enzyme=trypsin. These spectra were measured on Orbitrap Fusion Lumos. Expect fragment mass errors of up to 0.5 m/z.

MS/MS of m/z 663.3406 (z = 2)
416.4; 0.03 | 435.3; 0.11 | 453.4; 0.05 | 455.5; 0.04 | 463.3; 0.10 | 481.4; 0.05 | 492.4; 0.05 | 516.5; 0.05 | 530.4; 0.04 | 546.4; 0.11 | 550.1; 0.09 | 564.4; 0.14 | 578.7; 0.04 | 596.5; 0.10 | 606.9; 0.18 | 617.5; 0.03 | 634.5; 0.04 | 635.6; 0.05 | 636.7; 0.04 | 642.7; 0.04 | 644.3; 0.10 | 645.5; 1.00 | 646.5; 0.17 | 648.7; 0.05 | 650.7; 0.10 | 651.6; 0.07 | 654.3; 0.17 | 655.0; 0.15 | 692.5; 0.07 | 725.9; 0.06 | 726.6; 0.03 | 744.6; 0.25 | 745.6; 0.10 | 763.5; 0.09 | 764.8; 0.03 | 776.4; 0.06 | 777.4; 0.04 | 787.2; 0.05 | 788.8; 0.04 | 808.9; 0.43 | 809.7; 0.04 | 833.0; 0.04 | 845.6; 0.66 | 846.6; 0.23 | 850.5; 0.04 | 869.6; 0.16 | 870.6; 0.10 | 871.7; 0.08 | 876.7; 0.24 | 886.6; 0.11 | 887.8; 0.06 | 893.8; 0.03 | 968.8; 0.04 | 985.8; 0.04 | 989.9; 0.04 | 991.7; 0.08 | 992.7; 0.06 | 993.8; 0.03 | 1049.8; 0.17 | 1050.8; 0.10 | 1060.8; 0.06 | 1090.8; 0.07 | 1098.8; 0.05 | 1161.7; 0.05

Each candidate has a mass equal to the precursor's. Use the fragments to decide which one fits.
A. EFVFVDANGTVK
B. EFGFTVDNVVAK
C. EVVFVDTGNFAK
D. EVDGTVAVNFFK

B - EFGFTVDNVVAK. b and y ions with a match: 1 for A, 8 for B, 0 for C and 3 for D.

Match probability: 99%
Identified fragments:
| m/z | ion |
|---|---|
| 416.4 | y_4 |
| 453.4 | a_4 |
| 463.3 | b_4-18 |
| 481.4 | b_4 |
| 530.4 | y_5 |
| 564.4 | b_5-18 |
| 645.5 | y_6 |
| 646.5 | y_6 13C |
| 654.3 | precursor-18^2 |
| 744.6 | y_7 |
| 745.6 | y_7 13C |
| 845.6 | y_8 |
| 846.6 | y_8 13C |
| 991.7 | b_9-18 |
| 1049.8 | y_10 |
| 1050.8 | y_10 13C |
| 1090.8 | b_10-18 |
| 1161.7 | b_11-18 |